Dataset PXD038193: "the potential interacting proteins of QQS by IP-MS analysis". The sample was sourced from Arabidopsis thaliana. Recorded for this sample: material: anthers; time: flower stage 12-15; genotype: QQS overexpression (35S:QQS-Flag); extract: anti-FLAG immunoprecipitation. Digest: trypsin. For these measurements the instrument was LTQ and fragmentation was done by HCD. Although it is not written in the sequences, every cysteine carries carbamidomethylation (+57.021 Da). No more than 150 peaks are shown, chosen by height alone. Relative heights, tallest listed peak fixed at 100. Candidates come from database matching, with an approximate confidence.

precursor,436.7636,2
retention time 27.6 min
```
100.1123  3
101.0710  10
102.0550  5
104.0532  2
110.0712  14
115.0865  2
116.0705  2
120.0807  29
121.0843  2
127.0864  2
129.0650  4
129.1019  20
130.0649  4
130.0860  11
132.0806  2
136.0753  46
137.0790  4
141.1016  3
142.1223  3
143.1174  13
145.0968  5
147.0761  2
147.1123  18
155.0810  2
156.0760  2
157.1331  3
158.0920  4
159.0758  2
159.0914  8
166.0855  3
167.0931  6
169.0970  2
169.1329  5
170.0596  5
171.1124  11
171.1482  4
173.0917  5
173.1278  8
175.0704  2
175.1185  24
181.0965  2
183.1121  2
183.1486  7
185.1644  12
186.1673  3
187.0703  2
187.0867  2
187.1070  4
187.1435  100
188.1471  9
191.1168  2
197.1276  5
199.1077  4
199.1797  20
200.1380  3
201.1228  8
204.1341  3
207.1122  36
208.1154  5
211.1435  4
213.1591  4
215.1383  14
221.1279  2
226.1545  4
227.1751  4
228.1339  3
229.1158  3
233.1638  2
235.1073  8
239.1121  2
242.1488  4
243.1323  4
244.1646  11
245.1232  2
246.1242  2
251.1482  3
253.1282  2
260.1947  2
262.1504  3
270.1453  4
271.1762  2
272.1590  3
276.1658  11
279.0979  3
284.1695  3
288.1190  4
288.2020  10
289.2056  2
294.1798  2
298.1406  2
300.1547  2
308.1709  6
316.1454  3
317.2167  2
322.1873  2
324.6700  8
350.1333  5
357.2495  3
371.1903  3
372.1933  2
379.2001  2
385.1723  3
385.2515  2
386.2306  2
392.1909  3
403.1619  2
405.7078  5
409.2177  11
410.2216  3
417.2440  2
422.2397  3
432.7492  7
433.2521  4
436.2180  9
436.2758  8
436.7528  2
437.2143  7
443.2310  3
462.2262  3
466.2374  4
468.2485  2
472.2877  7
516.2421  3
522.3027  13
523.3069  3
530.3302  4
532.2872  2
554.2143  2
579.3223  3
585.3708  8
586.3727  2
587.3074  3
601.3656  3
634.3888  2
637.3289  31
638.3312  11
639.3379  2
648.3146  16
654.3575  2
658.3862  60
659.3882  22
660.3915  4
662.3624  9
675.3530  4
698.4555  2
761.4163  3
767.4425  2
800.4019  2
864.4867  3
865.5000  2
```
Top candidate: TIGALELR 0.98
Modifications: none | Molecular formula: C38H69N11O12 | Theoretical neutral mass: 871.5127 Da | Matched intensity: 28% | Bonds covered: 6 of 7 | Neutral mass: 871.513 Da | Residues the ladder does not order: T1-I2
Peak labels: a2 at 187.1435, y6 at 658.3862, y1 at 175.1185, y6 isotope at 659.3882, b2 at 215.1383, a3 at 244.1646, y2 at 288.2020, a2 isotope at 188.1471, b2-H2O at 197.1276, imm(E) at 102.0550, y1-NH3 at 158.0920, y6 2nd isotope at 660.3915, y4 at 530.3302, y5 at 601.3656, b3 at 272.1590, y2-NH3 at 271.1762, y3 at 417.2440, y2 isotope at 289.2056
Probably co-isolated: AGLEAPLEQIHK [z=3] - b2 at 129.0650, y1 at 147.1123, b3 at 242.1488, y2 at 284.1695, b4 at 371.1903, y5 at 654.3575, y6 at 767.4425, y7 at 864.4867